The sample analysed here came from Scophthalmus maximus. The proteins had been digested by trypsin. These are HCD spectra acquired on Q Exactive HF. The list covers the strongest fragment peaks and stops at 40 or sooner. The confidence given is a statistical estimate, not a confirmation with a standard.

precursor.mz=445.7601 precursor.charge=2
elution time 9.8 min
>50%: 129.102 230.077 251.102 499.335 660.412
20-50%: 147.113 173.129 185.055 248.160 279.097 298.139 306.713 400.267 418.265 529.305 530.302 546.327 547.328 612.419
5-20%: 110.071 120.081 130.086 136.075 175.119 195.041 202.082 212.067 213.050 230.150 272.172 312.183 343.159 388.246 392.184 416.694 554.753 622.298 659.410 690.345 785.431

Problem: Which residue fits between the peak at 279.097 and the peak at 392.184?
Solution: Between the peaks lies a gap of 113.087, matching leucine or isoleucine (L/I), for which the residue mass is 113.084.

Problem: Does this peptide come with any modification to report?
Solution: Negative.

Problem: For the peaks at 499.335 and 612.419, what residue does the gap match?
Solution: That is a gap of 113.084, so it matches leucine or isoleucine (L/I) (residue mass 113.084).

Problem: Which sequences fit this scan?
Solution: DYIVKPR, very strong, 99%

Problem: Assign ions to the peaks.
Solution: 136.075 is Y immonium; 175.119 is y1; 251.102 is a2; 272.172 is y2; 279.097 is b2; 306.713 is y5(2+); 388.246 is y6(2+); 392.184 is b3; 400.267 is y3; 499.335 is y4; 612.419 is y5